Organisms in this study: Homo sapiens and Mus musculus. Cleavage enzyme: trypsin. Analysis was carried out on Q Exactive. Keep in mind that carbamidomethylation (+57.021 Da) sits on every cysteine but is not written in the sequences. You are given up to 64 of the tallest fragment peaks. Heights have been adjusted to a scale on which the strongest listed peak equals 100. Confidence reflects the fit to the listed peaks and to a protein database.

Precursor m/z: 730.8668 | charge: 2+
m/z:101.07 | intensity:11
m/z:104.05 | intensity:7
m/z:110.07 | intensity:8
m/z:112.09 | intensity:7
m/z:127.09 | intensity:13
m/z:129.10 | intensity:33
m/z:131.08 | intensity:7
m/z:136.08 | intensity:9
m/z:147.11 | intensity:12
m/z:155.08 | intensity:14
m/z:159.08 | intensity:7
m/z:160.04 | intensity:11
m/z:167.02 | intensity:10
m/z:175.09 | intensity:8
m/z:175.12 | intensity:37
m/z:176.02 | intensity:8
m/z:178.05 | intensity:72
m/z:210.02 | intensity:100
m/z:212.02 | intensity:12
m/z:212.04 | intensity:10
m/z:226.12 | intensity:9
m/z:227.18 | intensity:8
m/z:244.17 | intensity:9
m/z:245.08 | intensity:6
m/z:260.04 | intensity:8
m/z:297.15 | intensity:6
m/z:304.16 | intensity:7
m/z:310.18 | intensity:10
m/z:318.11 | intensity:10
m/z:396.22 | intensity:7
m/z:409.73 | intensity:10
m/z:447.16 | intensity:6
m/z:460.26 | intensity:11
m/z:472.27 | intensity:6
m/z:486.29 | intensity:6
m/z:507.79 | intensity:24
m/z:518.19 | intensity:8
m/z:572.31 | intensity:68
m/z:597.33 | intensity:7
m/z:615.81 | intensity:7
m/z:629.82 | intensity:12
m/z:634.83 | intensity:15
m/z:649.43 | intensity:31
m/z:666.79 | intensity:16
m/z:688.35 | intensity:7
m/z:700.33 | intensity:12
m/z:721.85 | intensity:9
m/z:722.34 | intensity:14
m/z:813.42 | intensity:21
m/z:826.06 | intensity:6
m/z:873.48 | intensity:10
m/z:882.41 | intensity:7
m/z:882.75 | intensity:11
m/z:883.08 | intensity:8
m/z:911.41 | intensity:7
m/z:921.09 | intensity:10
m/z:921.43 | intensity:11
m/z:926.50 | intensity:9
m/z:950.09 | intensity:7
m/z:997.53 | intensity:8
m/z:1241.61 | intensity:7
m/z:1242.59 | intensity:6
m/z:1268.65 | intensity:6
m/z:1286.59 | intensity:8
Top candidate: MADEAILQERER (0.90)
Modified residues: none | Formula: C59H101N19O22S | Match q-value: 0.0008 | Protein match: Nuclear receptor coactivator 5 (NCOA5, Q9HCD5) | Taxon: Homo sapiens | Residues the ladder does not order: M1-A2, I6-E9
Annotation: 101.07: immonium Q | 104.05: immonium M | 112.09: immonium R-NH3 | 175.09: a2 | 175.12: y1 | 304.16: y2 | 318.11: b3 | 447.16: b4 | 460.26: y3 | 472.27: y7++ | 507.79: y8++ | 518.19: b5 | 572.31: y9++ | 629.82: y10++ | 700.33: y5-NH3 | 721.85: p-H2O++ | 813.42: y6-NH3 | 926.50: y7-NH3 | 997.53: y8-NH3 | 1241.61: y10-NH3 | 1286.59: b11